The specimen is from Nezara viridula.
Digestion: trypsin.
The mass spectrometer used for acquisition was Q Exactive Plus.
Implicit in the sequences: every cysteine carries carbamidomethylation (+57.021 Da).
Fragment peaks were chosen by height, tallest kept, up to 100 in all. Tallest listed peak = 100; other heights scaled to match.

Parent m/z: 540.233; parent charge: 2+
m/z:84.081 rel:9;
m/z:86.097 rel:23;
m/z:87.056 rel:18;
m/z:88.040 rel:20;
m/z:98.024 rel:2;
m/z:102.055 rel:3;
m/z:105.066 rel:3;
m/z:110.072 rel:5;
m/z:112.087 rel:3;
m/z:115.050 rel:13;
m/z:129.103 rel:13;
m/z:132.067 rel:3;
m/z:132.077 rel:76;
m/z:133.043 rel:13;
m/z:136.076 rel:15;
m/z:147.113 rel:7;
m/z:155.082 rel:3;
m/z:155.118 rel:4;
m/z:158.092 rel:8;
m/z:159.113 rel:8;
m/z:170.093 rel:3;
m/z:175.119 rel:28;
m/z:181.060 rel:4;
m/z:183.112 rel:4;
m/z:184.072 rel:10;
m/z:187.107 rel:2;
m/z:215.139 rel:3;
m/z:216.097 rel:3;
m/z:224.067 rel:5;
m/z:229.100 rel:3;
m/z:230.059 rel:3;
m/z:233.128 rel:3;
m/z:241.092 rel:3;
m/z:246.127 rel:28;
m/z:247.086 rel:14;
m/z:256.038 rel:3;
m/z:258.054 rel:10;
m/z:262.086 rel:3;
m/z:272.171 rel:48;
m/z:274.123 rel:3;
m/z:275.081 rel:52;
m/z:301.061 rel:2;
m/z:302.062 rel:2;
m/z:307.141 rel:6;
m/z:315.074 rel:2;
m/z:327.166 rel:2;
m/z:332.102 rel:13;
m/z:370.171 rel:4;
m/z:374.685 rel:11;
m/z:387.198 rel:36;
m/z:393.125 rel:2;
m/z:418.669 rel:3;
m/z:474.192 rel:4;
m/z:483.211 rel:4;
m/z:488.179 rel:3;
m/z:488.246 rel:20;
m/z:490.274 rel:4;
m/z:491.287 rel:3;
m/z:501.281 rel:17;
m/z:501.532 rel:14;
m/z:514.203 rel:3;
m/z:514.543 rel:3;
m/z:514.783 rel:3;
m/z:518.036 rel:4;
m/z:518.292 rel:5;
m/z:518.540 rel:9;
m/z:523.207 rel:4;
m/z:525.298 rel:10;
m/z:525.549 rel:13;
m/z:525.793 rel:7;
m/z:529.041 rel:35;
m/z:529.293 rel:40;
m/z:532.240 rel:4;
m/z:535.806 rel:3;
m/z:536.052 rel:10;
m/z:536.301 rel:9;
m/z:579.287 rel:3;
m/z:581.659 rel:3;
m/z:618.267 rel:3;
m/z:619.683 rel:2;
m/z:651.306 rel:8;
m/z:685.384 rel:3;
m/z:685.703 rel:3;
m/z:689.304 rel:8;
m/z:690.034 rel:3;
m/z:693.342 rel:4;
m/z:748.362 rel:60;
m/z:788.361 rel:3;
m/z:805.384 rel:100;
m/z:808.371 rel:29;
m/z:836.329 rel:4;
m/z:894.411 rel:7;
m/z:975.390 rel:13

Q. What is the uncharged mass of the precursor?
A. M = (m/z − 1.00728) × 2 = 1078.451 Da.

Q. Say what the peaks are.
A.
175.119  y(1) +R
387.198  y(3) +PD
488.246  y(4) +T
651.306  y(5) +Y
748.362  y(6) +P
374.685  y(6)²⁺
805.384  y(7) +G
483.211  y(8)²⁺ +C
275.081  b(2) +NC
332.102  b(3) +G
158.092  y(1)-NH3
370.171  y(3)-NH3
788.361  y(7)-NH3
258.054  b(2)-NH3
315.074  b(3)-NH3
87.056  a(1)
247.086  a(2)
88.040  imm D
112.087  imm R-NH3
133.043  imm C(cam)
136.076  imm Y

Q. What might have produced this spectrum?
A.
1) NCGPYTPDR (confidence 0.99)

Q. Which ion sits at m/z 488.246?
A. The peak at m/z 488.246 belongs to y(4), i.e. the last 4 residues (TPDR), charge 1+.